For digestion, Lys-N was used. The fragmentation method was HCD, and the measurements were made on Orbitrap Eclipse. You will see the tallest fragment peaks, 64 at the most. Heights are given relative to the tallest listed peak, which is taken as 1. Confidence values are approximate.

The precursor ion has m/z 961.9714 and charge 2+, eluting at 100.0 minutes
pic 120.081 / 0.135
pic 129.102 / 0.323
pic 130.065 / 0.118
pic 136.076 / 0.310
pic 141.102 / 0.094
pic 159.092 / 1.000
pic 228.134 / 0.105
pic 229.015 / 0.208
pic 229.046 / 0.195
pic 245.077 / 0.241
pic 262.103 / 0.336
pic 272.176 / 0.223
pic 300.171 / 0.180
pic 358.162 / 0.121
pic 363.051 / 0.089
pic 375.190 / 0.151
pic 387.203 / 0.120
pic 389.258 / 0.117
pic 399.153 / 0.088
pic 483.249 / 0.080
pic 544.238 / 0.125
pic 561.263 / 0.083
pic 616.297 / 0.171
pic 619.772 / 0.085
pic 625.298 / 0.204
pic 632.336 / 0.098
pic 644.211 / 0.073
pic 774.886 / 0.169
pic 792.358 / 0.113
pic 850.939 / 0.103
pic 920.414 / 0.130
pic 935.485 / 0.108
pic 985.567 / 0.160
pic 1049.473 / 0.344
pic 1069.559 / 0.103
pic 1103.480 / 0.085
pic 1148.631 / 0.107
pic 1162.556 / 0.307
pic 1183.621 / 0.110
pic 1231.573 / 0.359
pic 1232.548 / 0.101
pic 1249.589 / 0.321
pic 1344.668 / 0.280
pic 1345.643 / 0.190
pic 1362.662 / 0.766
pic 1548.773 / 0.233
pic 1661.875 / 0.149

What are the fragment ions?
imm F 120.081
imm W 159.092
int. IN 228.134
y2-NH3 245.077
y2 262.103
int. LW-CO 272.176
int. LW 300.171
y3-NH3 358.162
y3 375.190
int. SLW 387.203
b3 389.258
y4-NH3 544.238
y4 561.263
b10-H2O^2 616.297
b10^2 625.298
b5 632.336
b12^2 774.886
b6 792.358
b7 920.414
b8 1049.473
b9 1162.556
b10-H2O 1231.573
b10-NH3 1232.548
b10 1249.589
b11-H2O 1344.668
b11-NH3 1345.643
b11 1362.662
b12 1548.773

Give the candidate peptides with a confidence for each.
{"KFLQDC[Carbamidomethyl]QELSLWINE": 0.99}

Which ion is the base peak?
m/z 159.092 is due to imm W, that is, the immonium ion of tryptophan.